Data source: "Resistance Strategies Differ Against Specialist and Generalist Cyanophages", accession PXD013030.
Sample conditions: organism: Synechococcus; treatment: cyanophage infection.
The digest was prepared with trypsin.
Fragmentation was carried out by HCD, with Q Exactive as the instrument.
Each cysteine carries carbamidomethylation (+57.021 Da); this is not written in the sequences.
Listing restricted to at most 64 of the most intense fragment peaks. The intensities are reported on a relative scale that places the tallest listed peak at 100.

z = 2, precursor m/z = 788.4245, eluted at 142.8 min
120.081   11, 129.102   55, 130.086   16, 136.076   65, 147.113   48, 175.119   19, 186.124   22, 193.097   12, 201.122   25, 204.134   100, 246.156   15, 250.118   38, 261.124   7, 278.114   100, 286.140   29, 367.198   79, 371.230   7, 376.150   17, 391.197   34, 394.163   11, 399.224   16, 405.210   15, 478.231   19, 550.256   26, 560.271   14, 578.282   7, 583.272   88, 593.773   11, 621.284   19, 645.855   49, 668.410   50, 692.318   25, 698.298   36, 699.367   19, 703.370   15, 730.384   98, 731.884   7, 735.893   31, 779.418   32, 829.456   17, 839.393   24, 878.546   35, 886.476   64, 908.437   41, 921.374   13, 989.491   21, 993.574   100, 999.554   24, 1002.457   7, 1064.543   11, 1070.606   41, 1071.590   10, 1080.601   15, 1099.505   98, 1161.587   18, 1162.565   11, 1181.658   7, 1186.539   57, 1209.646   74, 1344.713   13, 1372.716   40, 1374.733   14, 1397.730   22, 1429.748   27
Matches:
1. LGDLLRPLN(deam)SEYGK: about even, 50%
2. LGDILRPLN(deam)SEYGK: about even, 50%
Precursor neutral mass: 1574.834 Da
Identified fragments, assuming the first:
y1-H2O: 129.102
y1-NH3: 130.086
Imm-Y: 136.076
y1: 147.113
y2-H2O: 186.124
y2: 204.134
b3: 286.140
y3: 367.198
a4: 371.230
b4: 399.224
y4-H2O: 478.231
y5: 583.272
y11++: 645.855
b6: 668.410
y6: 698.298
y12++: 703.370
y13++: 731.884
parent-H2O++: 779.418
b8: 878.546
y8: 908.437
b9: 993.574
y9: 1064.543
b10: 1080.601
a11: 1181.658
b11: 1209.646
a12: 1344.713
b12: 1372.716
b13: 1429.748